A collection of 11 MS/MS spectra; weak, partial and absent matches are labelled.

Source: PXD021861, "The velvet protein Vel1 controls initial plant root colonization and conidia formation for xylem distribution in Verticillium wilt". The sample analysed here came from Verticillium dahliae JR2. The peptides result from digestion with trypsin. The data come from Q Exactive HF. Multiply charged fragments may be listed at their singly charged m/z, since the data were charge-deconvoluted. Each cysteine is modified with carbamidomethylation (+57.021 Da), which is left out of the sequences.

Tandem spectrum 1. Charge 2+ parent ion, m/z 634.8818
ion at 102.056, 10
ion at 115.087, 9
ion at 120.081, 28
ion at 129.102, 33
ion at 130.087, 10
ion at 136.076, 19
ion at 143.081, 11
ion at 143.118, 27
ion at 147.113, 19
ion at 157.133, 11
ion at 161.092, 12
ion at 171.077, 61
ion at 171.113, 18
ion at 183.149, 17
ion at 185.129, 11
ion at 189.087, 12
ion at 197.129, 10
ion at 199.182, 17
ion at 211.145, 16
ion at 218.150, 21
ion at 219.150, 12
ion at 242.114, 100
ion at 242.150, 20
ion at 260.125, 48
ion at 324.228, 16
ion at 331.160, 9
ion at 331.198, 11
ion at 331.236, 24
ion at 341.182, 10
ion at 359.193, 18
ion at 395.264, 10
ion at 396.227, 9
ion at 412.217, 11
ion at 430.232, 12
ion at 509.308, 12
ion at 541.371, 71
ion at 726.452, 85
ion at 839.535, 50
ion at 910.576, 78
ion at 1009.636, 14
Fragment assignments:
129.102 → y1-H2O+
130.087 → y1-NH3+
143.118 → internal AV-CO
147.113 → y1+
157.133 → internal AL-CO
161.092 → a2+
171.077 → b2-H2O+
171.113 → internal AV
183.149 → internal PI-CO
185.129 → internal AL
189.087 → b2+
211.145 → internal PI
218.150 → y2+
242.114 → b3-H2O+
242.150 → internal AVA
260.125 → b3+
324.228 → internal PIL
331.198 → a4+
331.236 → y3+
341.182 → b4-H2O+
359.193 → b4+
395.264 → internal PILA
396.227 → internal LGQP
412.217 → b5-H2O+
430.232 → b5+
541.371 → y5+
726.452 → y7+
839.535 → y8+
910.576 → y9+
1009.636 → y10+
Best match: STAVALGQPILAK
Reliability: confident
Modified residues: none | Formula: C57H101N15O17 | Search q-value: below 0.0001 | Protein match: 3-ketoacyl-CoA thiolase (BJF96_g5580, A0A2J8C2M8) | Order taken from the database: S1-T2, G7-Q8, P9-I10

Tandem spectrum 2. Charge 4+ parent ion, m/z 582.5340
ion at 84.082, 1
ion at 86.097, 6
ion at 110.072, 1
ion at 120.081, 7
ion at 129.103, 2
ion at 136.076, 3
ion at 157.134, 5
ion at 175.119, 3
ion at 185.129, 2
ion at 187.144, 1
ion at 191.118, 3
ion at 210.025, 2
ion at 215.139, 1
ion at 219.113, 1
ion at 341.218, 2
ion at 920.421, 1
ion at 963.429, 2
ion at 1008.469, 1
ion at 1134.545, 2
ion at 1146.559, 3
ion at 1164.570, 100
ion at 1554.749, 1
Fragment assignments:
84.082 → imm K-NH3
86.097 → imm L/I
110.072 → imm H
120.081 → imm F
136.076 → imm Y
175.119 → y1+
191.118 → a2+
219.113 → b2+
1554.749 → y12+
Best match: AFAAQHFPDYTEQEKEFLR
Reliability: tentative

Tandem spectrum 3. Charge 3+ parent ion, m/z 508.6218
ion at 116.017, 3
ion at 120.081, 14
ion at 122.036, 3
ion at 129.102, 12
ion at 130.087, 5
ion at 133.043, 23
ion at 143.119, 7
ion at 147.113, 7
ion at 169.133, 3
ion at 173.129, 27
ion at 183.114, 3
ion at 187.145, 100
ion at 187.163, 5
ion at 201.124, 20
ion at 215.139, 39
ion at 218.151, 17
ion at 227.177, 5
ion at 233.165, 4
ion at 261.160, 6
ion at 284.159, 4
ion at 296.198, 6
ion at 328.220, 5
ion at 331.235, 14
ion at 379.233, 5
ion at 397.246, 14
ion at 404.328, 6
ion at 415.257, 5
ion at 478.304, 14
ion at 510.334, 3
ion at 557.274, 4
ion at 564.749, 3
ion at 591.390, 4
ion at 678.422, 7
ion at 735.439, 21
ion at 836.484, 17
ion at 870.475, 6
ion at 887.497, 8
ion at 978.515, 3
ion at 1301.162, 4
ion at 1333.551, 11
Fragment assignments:
120.081 → imm F
129.102 → y1-H2O+
130.087 → y1-NH3+
133.043 → imm C(cam)
147.113 → y1+
187.145 → a2+
201.124 → y2-NH3+
215.139 → b2+
218.151 → y2+
227.177 → internal LL
233.165 → internal LF-CO
261.160 → internal LF
296.198 → y5++
328.220 → b3+
331.235 → y3+
397.246 → b4-H2O+
415.257 → b4+
478.304 → y4+
510.334 → b5-H2O+
591.390 → y5+
678.422 → y6+
735.439 → y7+
836.484 → y8+
978.515 → y9-H2O+
Best match: TLLSICTGSLFLAK
Reliability: confident
Modified residues: only the fixed ones | Formula: C69H118N16O20S | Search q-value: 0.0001 | Order taken from the database: T1-L2, I5-C6

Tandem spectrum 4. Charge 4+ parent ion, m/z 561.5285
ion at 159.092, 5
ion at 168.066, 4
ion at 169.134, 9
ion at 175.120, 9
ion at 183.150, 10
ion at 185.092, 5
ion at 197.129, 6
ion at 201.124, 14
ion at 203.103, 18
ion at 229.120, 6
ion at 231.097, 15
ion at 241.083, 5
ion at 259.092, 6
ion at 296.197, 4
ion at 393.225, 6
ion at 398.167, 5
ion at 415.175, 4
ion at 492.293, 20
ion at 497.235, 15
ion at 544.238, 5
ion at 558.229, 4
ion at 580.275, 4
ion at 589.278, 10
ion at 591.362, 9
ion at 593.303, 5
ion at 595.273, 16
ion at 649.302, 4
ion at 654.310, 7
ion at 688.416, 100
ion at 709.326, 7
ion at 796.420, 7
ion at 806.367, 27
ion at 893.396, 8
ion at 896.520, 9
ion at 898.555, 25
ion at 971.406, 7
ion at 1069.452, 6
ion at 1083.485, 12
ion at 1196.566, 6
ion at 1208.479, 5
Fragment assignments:
169.134 → internal PV-CO
175.120 → y1+
197.129 → internal PV
203.103 → a2+
231.097 → b2+
241.083 → internal EE-H2O
259.092 → internal EE
296.197 → internal PVV
393.225 → y3+
415.175 → internal HNY
492.293 → y4+
591.362 → y5+
688.416 → y6+
796.420 → y14++
898.555 → y8+
1208.479 → b10+
Best match: TEEEYAAHNYHPLPVVFAR
Reliability: confident
Modified residues: none | Formula: C103H147N27O30 | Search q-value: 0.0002 | Protein match: Ornithine aminotransferase (BJF96_g1823, A0A2J8F4Y4) | Order taken from the database: T1-E2, E3-Y5, A6-Y10, P12-L13, F17-A18

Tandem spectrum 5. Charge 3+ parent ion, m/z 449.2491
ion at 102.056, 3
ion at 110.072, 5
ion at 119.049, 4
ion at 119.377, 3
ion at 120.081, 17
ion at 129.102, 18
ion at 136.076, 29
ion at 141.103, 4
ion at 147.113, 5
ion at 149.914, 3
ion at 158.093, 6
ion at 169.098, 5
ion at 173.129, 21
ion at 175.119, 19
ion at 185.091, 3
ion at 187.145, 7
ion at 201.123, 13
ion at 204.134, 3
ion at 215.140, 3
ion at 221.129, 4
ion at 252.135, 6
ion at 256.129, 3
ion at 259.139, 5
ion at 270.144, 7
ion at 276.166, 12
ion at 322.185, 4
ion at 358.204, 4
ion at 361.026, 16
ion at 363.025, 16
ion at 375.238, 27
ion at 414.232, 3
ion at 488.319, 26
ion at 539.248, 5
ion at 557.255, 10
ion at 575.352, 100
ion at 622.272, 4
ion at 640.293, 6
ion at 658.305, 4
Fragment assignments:
141.103 → a2+
158.093 → y1-NH3+
169.098 → b2+
173.129 → internal LS-CO
175.119 → y1+
187.145 → internal TL-CO
201.123 → internal LS
215.140 → internal TL
252.135 → b3-H2O+
259.139 → y2-NH3+
270.144 → b3+
276.166 → y2+
358.204 → y3-NH3+
375.238 → y3+
488.319 → y4+
539.248 → b6-H2O+
557.255 → b6+
575.352 → y5+
640.293 → b7-H2O+
658.305 → b7+
Best match: PATTADTLSLVTR
Reliability: confident
Modified residues: none | Formula: C57H100N16O21 | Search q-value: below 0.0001 | Protein match: MPN domain-containing protein (BJF96_g1244, A0A366PLS8) | Order taken from the database: P1-A2, T4-D6

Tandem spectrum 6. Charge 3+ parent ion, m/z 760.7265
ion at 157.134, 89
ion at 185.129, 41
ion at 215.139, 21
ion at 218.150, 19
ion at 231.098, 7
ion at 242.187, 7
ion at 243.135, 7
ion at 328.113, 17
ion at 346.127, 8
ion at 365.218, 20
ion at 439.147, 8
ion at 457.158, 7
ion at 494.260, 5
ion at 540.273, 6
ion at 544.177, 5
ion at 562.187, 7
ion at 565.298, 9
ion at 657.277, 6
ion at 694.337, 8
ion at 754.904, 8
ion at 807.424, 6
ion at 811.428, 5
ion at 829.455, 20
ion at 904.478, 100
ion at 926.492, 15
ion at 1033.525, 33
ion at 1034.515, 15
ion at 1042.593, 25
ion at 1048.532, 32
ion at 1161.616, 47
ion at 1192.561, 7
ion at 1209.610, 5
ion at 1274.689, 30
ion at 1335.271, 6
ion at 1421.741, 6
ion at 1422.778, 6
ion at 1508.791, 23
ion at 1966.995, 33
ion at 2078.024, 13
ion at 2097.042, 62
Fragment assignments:
157.134 → a2+
185.129 → b2+
215.139 → internal LE-CO
218.150 → y2+
231.098 → internal TE
242.187 → internal LK
243.135 → internal LE
328.113 → internal EDT-H2O
346.127 → internal EDT
365.218 → y3+
494.260 → y4+
565.298 → y5+
694.337 → y6+
754.904 → y13++
807.424 → y7+
904.478 → y8+
926.492 → y16++
1033.525 → y9+
1048.532 → y18++
1161.616 → y10+
1274.689 → y11+
1508.791 → y13+
1966.995 → y17+
2078.024 → y18-H2O+
Best match: ALEDTELSFLKEPLEAEFAK
Reliability: confident
Modified residues: none | Formula: C104H162N22O35 | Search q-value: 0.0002 | Order taken from the database: A1-L2, T5-L7, S8-F9, A19-K20

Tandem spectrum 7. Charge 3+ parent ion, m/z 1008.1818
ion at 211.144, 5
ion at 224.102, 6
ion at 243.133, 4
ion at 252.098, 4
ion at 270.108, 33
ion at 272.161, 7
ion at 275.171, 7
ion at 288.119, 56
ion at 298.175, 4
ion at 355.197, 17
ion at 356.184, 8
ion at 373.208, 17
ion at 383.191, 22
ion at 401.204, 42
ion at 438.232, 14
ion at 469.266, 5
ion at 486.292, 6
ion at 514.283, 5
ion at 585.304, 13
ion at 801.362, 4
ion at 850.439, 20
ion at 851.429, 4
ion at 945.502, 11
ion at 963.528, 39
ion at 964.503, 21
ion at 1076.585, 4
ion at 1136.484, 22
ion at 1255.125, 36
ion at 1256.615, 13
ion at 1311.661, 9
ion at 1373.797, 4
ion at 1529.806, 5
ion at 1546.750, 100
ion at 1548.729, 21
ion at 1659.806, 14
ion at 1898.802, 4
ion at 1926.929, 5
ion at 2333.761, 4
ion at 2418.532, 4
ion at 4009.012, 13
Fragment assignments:
211.144 → internal LP
270.108 → b3-H2O+
272.161 → internal SAL
275.171 → y3+
288.119 → b3+
298.175 → internal PLS
373.208 → a4+
383.191 → b4-H2O+
401.204 → b4+
438.232 → y4+
486.292 → a5+
514.283 → b5+
585.304 → y5+
801.362 → y7+
963.528 → b19-H2O++
1136.484 → y10+
1255.125 → y23++
1311.661 → y24++
1546.750 → y14+
1659.806 → y15+
Best match: ESALLPLSSVQTHLPLSIGDYTDFYAGK
Reliability: fairly confident
Modified residues: none | Formula: C138H212N32O44 | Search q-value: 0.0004 | Order taken from the database: E1-A3, P6-H13, P15-I18, G19-Y21, T22-D23, A26-K28

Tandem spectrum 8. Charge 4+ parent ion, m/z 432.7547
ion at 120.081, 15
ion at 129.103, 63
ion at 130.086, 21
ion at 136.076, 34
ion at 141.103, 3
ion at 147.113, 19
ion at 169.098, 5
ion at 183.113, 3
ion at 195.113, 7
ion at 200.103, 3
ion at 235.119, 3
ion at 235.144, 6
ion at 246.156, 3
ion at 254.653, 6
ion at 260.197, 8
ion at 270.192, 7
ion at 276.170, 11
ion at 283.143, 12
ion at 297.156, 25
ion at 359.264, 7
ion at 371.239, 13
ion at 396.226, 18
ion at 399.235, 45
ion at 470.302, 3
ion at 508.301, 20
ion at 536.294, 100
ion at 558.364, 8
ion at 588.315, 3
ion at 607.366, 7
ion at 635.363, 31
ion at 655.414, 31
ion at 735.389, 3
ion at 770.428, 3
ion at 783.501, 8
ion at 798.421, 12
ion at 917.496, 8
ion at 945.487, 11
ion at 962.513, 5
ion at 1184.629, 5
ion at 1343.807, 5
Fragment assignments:
120.081 → imm F
129.103 → y1-H2O+
130.086 → y1-NH3+
136.076 → imm Y
141.103 → internal PA-CO
147.113 → y1+
169.098 → internal PA
200.103 → internal AQ
260.197 → y2+
270.192 → b2+
276.170 → internal FK
297.156 → internal PAQ
359.264 → y3+
371.239 → a3+
396.226 → internal PAQV
399.235 → b3+
470.302 → y4-NH3+
508.301 → a4+
536.294 → b4+
558.364 → y5+
607.366 → a5+
635.363 → b5+
655.414 → y6+
770.428 → a6+
783.501 → y7+
798.421 → b6+
917.496 → a7+
945.487 → b7+
Best match: RLEHVYFKPAQVIK
Reliability: confident
Modified residues: none | Formula: C82H130N22O19 | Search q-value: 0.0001 | Protein match: Eukaryotic translation initiation factor 3 subunit C (NIP1, A0A366PA69) | Order taken from the database: R1-L2, A10-Q11

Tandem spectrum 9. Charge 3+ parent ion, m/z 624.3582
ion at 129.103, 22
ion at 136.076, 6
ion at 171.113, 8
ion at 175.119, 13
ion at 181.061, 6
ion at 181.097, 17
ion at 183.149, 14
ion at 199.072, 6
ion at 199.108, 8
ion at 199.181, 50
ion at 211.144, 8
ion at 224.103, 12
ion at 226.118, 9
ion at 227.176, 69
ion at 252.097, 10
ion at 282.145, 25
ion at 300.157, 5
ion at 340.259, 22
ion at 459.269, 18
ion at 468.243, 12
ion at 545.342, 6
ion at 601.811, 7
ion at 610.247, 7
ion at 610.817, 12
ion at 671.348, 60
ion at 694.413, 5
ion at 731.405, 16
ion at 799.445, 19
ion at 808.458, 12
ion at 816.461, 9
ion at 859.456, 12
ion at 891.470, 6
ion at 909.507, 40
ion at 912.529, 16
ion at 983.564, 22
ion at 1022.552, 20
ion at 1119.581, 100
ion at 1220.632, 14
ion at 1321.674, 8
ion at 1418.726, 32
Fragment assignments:
136.076 → imm Y
171.113 → internal PT-CO
175.119 → y1+
181.097 → internal PT-H2O
183.149 → internal IP-CO
199.108 → internal PT
199.181 → a2+
211.144 → internal IP
227.176 → b2+
282.145 → internal PTT-H2O
300.157 → internal PTT
340.259 → b3+
545.342 → y4+
601.811 → y10-H2O++
610.817 → y10++
731.405 → y6+
859.456 → y7+
1119.581 → y9+
1220.632 → y10+
1321.674 → y11+
1418.726 → y12+
Best match: LLIIPTTPYQADEIKR
Reliability: confident
Modified residues: none | Formula: C86H143N21O25 | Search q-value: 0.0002 | Order taken from the database: P8-Y9, A11-D12, E13-K15

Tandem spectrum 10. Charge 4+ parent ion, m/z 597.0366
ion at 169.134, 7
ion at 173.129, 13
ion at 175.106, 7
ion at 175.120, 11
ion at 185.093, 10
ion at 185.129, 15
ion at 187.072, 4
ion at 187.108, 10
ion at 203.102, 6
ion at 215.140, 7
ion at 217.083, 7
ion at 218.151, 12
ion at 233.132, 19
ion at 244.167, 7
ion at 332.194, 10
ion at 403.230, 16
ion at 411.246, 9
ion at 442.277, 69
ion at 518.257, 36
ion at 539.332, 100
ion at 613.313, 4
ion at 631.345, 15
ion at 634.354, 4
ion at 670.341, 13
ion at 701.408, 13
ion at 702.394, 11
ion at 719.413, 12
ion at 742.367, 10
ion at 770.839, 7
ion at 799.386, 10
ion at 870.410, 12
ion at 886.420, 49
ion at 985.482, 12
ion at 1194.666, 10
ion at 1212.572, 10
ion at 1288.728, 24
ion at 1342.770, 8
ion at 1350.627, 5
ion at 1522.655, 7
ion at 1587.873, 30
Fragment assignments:
175.106 → a2+
175.120 → y1+
185.093 → b2-H2O+
203.102 → b2+
411.246 → y3+
670.341 → y5+
799.386 → y6+
886.420 → y7+
985.482 → y8+
Best match: TTEAYEHQIQAQVSEMQHVR
Reliability: fairly confident
Modified residues: none | Formula: C100H157N31O35S | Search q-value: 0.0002 | Protein match: Transcriptional repressor Tup1 N-terminal domain-containing protein (BJF96_g4614, A0A2J8DQN5) | Order taken from the database: E3-Q12, M16-Q17, H18-V19

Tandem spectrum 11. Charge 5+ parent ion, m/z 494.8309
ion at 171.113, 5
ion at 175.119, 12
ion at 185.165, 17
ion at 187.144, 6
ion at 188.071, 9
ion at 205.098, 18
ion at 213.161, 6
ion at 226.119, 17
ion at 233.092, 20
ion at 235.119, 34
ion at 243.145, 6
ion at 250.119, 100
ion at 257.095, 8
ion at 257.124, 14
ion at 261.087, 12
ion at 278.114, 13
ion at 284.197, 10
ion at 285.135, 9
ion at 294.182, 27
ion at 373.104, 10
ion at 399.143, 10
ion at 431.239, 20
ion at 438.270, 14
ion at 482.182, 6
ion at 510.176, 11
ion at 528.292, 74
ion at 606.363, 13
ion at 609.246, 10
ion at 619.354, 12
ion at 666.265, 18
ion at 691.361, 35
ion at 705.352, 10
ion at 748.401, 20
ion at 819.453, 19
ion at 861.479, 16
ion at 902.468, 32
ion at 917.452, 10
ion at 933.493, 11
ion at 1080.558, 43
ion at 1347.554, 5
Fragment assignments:
235.119 → internal PH
243.145 → internal NK
250.119 → a2+
261.087 → b2-NH3+
278.114 → b2+
285.135 → internal HF
294.182 → y2+
399.143 → internal TCH
431.239 → y3+
528.292 → y4+
691.361 → y5+
819.453 → y6+
933.493 → y7+
1080.558 → y8+
Best match: NYETCHVGADGSVFNKYPHFK
Reliability: fairly confident
Modified residues: only the fixed ones | Formula: C111H156N30O33S | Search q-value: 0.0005 | Order taken from the database: N1-Y2, E3-V13, F20-K21